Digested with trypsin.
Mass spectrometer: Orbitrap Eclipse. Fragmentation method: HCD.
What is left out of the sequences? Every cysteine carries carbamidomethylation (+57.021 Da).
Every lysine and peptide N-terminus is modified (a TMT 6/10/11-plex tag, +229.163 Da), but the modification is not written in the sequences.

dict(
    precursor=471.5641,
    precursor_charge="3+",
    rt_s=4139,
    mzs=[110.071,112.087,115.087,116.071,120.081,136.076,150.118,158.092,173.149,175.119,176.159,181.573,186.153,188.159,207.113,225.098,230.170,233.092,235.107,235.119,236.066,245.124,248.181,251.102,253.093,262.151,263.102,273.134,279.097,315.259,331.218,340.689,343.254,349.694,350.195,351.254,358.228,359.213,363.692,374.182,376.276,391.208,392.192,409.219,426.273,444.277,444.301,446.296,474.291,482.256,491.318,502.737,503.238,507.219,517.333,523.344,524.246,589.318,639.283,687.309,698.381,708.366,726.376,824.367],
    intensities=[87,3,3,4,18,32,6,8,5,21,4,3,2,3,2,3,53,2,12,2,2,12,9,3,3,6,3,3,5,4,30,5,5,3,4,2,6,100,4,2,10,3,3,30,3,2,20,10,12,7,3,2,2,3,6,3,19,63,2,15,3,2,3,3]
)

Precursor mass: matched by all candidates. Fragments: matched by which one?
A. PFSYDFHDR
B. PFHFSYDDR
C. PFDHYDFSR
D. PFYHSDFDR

C - PFDHYDFSR. The number of matched b and y ions is 2 for A, 2 for B, 11 for C and 3 for D.

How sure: high, 99%
Annotation:
175.119 → y1
262.151 → y2
409.219 → y3
524.246 → y4
687.309 → y5
824.367 → y6
474.291 → b2
589.318 → b3
726.376 → b4
363.692 → b4^2
502.737 → b6^2
158.092 → y1-NH3
245.124 → y2-NH3
391.208 → y3-H2O
392.192 → y3-NH3
507.219 → y4-NH3
708.366 → b4-H2O
446.296 → a2
698.381 → a4
207.113 → internal-FS-CO
225.098 → internal-DH-CO
235.107 → internal-FS
251.102 → internal-YD-CO
253.093 → internal-DH
263.102 → internal-FD
279.097 → internal-YD
110.071 → immonium H
112.087 → immonium R-NH3
120.081 → immonium F
136.076 → immonium Y
230.170 → whole tag
503.238 → b6^2 M+1